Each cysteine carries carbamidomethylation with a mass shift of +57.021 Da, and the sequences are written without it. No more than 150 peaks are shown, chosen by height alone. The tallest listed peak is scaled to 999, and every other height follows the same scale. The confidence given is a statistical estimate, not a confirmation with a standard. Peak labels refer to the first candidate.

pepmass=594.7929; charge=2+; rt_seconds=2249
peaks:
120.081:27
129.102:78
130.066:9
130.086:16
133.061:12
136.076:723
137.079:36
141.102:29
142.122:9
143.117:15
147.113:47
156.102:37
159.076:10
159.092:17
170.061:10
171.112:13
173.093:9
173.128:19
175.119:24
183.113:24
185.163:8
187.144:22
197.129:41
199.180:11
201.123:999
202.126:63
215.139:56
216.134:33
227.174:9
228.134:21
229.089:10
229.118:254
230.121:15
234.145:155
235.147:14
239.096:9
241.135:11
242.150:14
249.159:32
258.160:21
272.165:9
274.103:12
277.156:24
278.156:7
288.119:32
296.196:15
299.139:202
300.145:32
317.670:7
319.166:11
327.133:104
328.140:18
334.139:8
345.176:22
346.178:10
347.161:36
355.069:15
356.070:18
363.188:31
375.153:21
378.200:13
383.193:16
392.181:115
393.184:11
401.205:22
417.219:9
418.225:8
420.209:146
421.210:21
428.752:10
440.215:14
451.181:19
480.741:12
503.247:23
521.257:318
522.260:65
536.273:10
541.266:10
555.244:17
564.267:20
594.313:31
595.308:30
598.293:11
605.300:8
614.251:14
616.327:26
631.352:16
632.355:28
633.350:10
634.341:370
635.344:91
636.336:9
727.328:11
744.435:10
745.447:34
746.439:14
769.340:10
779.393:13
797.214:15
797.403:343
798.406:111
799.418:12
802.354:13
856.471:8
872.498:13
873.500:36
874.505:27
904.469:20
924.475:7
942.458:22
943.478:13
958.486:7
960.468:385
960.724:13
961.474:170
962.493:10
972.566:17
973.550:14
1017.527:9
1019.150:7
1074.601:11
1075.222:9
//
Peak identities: 147.113 is y1 +K, 234.145 is y2 +S, 363.188 is y3 +E, 420.209 is y4 +G, 521.257 is y5 +T, 634.341 is y6 +I, 317.670 is y6++, 797.403 is y7 +Y, 960.468 is y8 +Y, 480.741 is y8++, 229.118 is b2 +DI, 392.181 is b3 +Y, 555.244 is b4 +Y, 129.102 is y1-H2O, 130.086 is y1-NH3, 216.134 is y2-H2O, 345.176 is y3-H2O, 503.247 is y5-H2O, 616.327 is y6-H2O, 779.393 is y7-H2O, 942.458 is y8-H2O, 201.123 is a2, 159.076 is int TG, 187.144 is int IT-CO, 197.129 is int IT-H2O, 215.139 is int IT, 249.159 is int IY-CO, 274.103 is int GES, 277.156 is int IY, 288.119 is int TGE, 299.139 is int YY-CO, 327.133 is int YY, 375.153 is int TGES, 378.200 is int YIT, 401.205 is int ITGE, 440.215 is int IYY, 541.266 is int YYIT, 136.076 is imm(Y), 137.079 is imm(Y) 13C, 202.126 is a2 13C, 230.121 is b2 13C, 235.147 is y2 13C, 300.145 is int YY-CO 13C, 328.140 is int YY 13C, 346.178 is y3-H2O 13C, 393.184 is b3 13C, 421.210 is y4 13C, 522.260 is y5 13C, 635.344 is y6 13C, 798.406 is y7 13C, 961.474 is y8 13C
First choice: DIYYITGESK, probability 0.99
Mass error: +0.2 ppm; Matched intensity: 83%; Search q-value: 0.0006

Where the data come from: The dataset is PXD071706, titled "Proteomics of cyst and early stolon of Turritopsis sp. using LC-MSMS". Recorded for this sample: organism: Turritopsis sp; material: early stolon; treatment: mechanical injury. Proteins were cut into peptides with trypsin. MS2 spectra: HCD, acquired on LTQ Orbitrap.